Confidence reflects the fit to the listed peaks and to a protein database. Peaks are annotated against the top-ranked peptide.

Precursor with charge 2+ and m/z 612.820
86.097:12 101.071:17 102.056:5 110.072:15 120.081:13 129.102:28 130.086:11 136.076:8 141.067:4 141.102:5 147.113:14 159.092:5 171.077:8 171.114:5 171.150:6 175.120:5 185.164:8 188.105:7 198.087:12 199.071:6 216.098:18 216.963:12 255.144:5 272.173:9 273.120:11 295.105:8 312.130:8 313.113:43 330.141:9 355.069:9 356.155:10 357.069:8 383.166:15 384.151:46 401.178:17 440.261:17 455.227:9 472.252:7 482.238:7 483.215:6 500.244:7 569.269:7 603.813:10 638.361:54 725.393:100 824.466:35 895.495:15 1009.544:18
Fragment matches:
y1+ +R: 175.120
y2+ +P: 272.173
y4+ +PA: 440.261
y6+ +PT: 638.361
y7+ +S: 725.393
y8+ +V: 824.466
y9+ +A: 895.495
y10+ +N: 1009.544
b2+ +QS: 216.098
b3+ +N: 330.141
b4+ +A: 401.178
b5+ +V: 500.244
y2-NH3+: 255.144
b2-H2O+: 198.087
b2-NH3+: 199.071
b3-H2O+: 312.130
b3-NH3+: 313.113
b4-H2O+: 383.166
b4-NH3+: 384.151
b5-H2O+: 482.238
b5-NH3+: 483.215
b6-H2O+: 569.269
a1+: 101.071
a2+: 188.105
a5+: 472.252
prec-H2O++: 603.813
int AV: 171.114
int SNA: 273.120
Candidate sequences:
1. QSNAVSPTPAPR: 99%
Modifications: none; Formula: C51H85N17O18; Calculated mass: 1223.6258 Da; Matched intensity: 72%; Backbone bonds with an ion: 8 of 11; Neutral mass: 1223.625 Da; Stretches of unproven order: Q1-S2, P7-T8, P9-A10

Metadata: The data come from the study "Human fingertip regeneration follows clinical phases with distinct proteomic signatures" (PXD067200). The sample derives from Homo sapiens. Experimental condition: material: wound fluid; clinical group: fingertip amputation wound; treatment: silicone finger cap. Protein digestion was performed with trypsin. The data come from Q Exactive HF.